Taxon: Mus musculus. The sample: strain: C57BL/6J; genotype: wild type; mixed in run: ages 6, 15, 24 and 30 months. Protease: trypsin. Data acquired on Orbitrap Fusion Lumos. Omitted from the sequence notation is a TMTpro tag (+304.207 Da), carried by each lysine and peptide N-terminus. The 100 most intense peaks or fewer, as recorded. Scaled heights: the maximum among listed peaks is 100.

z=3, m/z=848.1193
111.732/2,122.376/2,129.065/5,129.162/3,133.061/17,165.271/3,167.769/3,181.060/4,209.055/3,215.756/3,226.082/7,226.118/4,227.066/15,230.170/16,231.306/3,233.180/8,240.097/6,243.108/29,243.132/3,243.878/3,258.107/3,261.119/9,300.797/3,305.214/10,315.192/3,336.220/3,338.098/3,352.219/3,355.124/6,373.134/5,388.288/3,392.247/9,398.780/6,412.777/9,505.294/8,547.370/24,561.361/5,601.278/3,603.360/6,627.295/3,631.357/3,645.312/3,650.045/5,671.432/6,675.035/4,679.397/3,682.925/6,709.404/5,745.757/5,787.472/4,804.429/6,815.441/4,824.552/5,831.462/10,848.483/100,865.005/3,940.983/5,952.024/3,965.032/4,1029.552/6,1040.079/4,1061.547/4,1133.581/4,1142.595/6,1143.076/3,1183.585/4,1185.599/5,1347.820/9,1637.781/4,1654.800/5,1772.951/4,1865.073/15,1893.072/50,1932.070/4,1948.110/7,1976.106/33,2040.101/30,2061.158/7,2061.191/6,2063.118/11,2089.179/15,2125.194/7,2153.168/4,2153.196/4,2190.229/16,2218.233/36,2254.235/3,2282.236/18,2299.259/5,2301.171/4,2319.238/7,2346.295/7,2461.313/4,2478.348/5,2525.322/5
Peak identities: 243.108 [y2-H2O]; 261.119 [y2]; 305.214 [tag ion]; 373.134 [y3-NH3]; 392.247 [b1]; 412.777 [b2^2]; 561.361 [b5^2]; 682.925 [b7^2]; 824.552 [b2]; 1347.820 [b7-NH3]; 1654.800 [y15-CH4SO]; 1865.073 [a12]; 1893.072 [b12]; 1976.106 [b13-CH4SO]; 2040.101 [b13]; 2089.179 [b14-CH4SO]; 2125.194 [a14]; 2153.196 [b14]; 2218.233 [b15-CH4SO]; 2254.235 [a15]; 2282.236 [b15]; 2346.295 [b16-CH4SO]
Assignment: SKPVTSRPQSSEM[Oxidation]LEQN (prob. 0.70) or SKPVTSRP[Oxidation]QSSEMLEQN (prob. 0.30)
These differ only in where the modification sits.
Protein: NADH dehydrogenase (Ubiquinone) flavoprotein 3 (Ndufv3, Q91WP8)
Residues: 245-261
Protein's organism: Mus musculus